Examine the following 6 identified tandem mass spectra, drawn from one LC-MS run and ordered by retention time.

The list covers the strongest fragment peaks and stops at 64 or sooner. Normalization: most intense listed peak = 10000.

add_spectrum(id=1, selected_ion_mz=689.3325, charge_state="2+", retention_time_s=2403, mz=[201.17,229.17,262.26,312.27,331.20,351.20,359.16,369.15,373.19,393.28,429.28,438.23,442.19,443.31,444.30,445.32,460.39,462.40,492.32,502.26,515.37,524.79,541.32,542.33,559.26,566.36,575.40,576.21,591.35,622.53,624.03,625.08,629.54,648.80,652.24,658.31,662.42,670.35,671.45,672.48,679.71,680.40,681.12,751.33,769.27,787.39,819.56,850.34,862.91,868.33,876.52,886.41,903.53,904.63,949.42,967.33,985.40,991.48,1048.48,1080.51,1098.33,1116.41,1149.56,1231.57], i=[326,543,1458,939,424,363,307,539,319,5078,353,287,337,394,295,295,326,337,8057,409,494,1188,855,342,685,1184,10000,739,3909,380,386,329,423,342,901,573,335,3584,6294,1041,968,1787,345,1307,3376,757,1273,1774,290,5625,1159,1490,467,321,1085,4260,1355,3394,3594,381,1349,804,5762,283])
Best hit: EVTGN[+0.9840]GEVVVMDK (99%)
PTMs: deamidation on N5
Error: +0.8 ppm
Bond coverage: 9 of 12
Matched peaks: 201.17 (a2); 229.17 (b2); 262.26 (y2); 312.27 (b3-H2O); 359.16 (a4); 369.15 (b4-H2O); 393.28 (y3); 492.32 (y4); 502.26 (b5); 524.79 (y10++); 541.32 (b6-H2O); 559.26 (b6); 566.36 (y11-H2O++); 575.40 (y11++); 591.35 (y5); 670.35 (b7-H2O); 680.40 (prec-H2O++); 769.27 (b8-H2O); 787.39 (b8); 819.56 (y7); 876.52 (y8); 886.41 (b9); 985.40 (b10); 991.48 (y9); 1048.48 (y10); 1116.41 (b11); 1149.56 (y11)

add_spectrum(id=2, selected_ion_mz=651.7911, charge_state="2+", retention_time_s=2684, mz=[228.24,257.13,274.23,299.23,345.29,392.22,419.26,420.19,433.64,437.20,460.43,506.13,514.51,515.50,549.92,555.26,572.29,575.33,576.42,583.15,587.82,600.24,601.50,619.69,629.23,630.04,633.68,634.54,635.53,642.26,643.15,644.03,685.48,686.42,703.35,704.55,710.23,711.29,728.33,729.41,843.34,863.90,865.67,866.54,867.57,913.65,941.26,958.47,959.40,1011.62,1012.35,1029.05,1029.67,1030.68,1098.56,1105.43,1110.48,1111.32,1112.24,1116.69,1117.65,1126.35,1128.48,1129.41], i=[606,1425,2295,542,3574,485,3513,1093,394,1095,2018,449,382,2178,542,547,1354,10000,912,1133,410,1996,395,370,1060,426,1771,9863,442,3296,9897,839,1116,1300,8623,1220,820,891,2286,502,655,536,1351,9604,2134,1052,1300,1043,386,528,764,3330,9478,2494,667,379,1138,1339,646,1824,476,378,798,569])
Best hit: WSYYQN[+0.9840]DAVR (99%)
PTMs: deamidation on N6
Error: -0.0 ppm
Bond coverage: 8 of 9
Matched peaks: 257.13 (y2-NH3 or b2-NH3); 274.23 (y2 or b2); 345.29 (y3); 419.26 (b3-H2O); 420.19 (b3-H2O iso1); 437.20 (b3); 460.43 (y4); 515.50 (y8++); 572.29 (a4); 575.33 (y5); 576.42 (y5 iso1); 600.24 (b4); 643.15 (prec-H2O++); 686.42 (y6-NH3); 703.35 (y6); 704.55 (y6 iso1); 710.23 (b5-H2O); 711.29 (b5-NH3); 728.33 (b5); 729.41 (b5 iso1); 843.34 (b6); 866.54 (y7); 867.57 (y7 iso1); 941.26 (b7-NH3); 958.47 (b7); 959.40 (b7 iso1); 1029.67 (y8); 1030.68 (y8 iso1); 1098.56 (y9-H2O); 1110.48 (b9-H2O); 1116.69 (y9); 1117.65 (y9 iso1); 1128.48 (b9); 1129.41 (b9 iso1)

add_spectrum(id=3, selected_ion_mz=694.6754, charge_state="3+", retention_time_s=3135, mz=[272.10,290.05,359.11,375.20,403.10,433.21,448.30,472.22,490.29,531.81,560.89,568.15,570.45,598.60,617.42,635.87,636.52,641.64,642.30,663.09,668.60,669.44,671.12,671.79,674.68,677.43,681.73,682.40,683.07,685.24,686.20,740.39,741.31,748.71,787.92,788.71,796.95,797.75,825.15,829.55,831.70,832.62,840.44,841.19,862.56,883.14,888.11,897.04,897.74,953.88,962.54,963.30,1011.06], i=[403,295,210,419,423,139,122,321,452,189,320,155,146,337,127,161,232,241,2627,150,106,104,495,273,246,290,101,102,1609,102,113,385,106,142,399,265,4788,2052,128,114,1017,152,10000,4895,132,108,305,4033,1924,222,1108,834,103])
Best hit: ASMISPDFVGHTVAVHN[+0.9840]GNK (90%) or ASMISPDFVGHTVAVHNGN[+0.9840]K (10%)
Localization is not certain.
PTMs: deamidation on N17
Error: +2.1 ppm
Bond coverage: 6 of 19
Protein: Small ribosomal subunit protein uS19 (rpsS, Q8A480)
Protein positions: 37-56
Matched peaks (best match): 272.10 (b3-H2O); 290.05 (b3); 375.20 (a4); 403.10 (b4); 472.22 (b5-H2O); 490.29 (b5); 560.89 (y16+++); 642.30 (y18+++); 671.12 (y19+++); 671.79 (b13++); 740.39 (y7); 741.31 (y7 iso1); 787.92 (y15-H2O++); 796.95 (y15++); 831.70 (y16-H2O++ or y16-NH3++); 840.44 (y16++); 888.11 (y17-H2O++); 897.04 (y17++); 962.54 (y18++)

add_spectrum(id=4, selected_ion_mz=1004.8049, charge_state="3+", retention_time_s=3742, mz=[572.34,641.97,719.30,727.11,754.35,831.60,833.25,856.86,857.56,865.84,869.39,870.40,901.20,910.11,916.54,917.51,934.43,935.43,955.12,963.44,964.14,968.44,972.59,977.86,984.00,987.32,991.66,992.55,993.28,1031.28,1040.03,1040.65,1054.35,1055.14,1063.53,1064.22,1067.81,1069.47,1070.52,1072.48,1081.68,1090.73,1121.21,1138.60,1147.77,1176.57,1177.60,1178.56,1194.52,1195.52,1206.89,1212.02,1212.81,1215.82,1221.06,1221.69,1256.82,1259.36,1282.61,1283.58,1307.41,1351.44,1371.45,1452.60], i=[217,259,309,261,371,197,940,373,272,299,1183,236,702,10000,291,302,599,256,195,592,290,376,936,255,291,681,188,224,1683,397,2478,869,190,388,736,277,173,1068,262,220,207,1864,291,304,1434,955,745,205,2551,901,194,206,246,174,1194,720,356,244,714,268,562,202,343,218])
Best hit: ATVQTAFNTPYPGPN[+0.9840]GIGGVTVDGNSSDM[+15.9949]K (90%)
PTMs: deamidation on N15 and oxidation on M29
Error: +3.7 ppm
Bond coverage: 12 of 29
Protein: DUF4251 domain-containing protein (BatF92_14120, A0A0P0FC02)
Protein positions: 99-128
Matched peaks: 572.34 (b6); 719.30 (b7); 727.11 (y15++); 754.35 (y7); 833.25 (b8 or y17++); 869.39 (y8); 870.40 (y8 iso1); 910.11 (y19++); 917.51 (b9-NH3); 934.43 (b9); 935.43 (b9 iso1); 968.44 (y9); 972.59 (b20++); 1040.03 (y21++); 1069.47 (y10); 1070.52 (y10 iso1); 1072.48 (b22++); 1090.73 (y22++); 1147.77 (y23++); 1176.57 (b11-H2O); 1194.52 (b11); 1195.52 (b11 iso1); 1221.06 (y24++); 1256.82 (y25++); 1282.61 (y13); 1283.58 (y13 iso1); 1452.60 (y15)

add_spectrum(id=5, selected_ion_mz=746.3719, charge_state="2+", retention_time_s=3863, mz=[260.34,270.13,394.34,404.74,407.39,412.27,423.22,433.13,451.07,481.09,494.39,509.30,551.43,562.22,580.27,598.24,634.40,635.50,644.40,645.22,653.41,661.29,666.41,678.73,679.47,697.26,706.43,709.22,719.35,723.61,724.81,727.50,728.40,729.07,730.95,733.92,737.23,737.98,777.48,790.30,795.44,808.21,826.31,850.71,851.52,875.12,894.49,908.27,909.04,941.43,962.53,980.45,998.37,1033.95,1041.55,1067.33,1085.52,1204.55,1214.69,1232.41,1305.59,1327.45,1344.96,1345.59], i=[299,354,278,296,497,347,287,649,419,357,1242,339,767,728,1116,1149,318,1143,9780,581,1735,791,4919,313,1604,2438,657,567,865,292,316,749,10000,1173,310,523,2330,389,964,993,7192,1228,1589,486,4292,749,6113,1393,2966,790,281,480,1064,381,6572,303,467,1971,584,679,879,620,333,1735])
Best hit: VSTYFVEN[+0.9840]GSFLK (99%)
PTMs: deamidation on N8
Error: -0.0 ppm
Bond coverage: 11 of 12
Matched peaks: 270.13 (b3-H2O); 407.39 (y3); 423.22 (a4); 433.13 (b4-H2O); 451.07 (b4); 494.39 (y4); 551.43 (y5); 580.27 (b5-H2O); 598.24 (b5); 644.40 (y11-H2O++); 653.41 (y11++); 666.41 (y6); 679.47 (b6-H2O); 697.26 (b6); 737.23 (prec-H2O++); 777.48 (y7-H2O); 795.44 (y7); 808.21 (b7-H2O); 826.31 (b7); 894.49 (y8); 941.43 (b8); 980.45 (b9-H2O); 998.37 (b9); 1041.55 (y9); 1067.33 (b10-H2O); 1085.52 (b10); 1204.55 (y10); 1214.69 (b11-H2O); 1232.41 (b11); 1305.59 (y11); 1327.45 (b12-H2O); 1345.59 (b12)

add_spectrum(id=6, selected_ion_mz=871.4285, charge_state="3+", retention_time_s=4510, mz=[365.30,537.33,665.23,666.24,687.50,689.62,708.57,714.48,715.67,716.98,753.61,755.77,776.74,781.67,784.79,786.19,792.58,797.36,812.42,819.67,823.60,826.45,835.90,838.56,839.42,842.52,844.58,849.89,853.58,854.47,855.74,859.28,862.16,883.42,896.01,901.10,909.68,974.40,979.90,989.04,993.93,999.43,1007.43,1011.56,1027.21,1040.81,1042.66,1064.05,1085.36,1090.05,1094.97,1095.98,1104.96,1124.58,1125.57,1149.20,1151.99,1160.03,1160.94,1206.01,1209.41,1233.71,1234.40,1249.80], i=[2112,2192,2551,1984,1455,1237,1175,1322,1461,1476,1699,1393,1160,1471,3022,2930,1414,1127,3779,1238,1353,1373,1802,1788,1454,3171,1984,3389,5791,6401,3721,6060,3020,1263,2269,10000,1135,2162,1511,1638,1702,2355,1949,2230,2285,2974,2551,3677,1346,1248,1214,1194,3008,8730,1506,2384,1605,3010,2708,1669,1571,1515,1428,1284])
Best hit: M[+15.9949]EPILNSQLPEFSVQAFQN[+0.9840]GAFK (85%) or another sequence or form (15%)
PTMs: oxidation on M1 and deamidation on N19
Error: +0.3 ppm
Bond coverage: 11 of 22
Protein: Alkyl hydroperoxide reductase C (BT_2812, Q8A3Z2)
Protein positions: 1-23
Matched peaks: 365.30 (y3); 537.33 (y5); 665.23 (y6); 708.57 (b12++); 714.48 (b6); 786.19 (y14++); 792.58 (b14-H2O++); 812.42 (y7); 842.52 (y15++); 883.42 (y8); 901.10 (b16++); 1011.56 (y9); 1042.66 (b9); 1124.58 (b20++); 1160.03 (b21++)

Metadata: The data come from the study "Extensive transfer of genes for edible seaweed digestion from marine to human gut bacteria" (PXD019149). Sample from Bacteroides thetaiotaomicron. Bacteroides thetaiotaomicron strain 3731 was grown on seaweed-derived carrageenan or galactose as the sole carbon source, in triplicate. Soluble, secreted and membrane proteomes were enriched and analysed by LC-MS/MS to find proteins used in seaweed polysaccharide degradation. Conditions of this sample: strain: 3731. Digested with trypsin. Mass spectrometer LTQ Orbitrap Classic, fragmentation CID. Fragment m/z values are accurate only to about 0.5.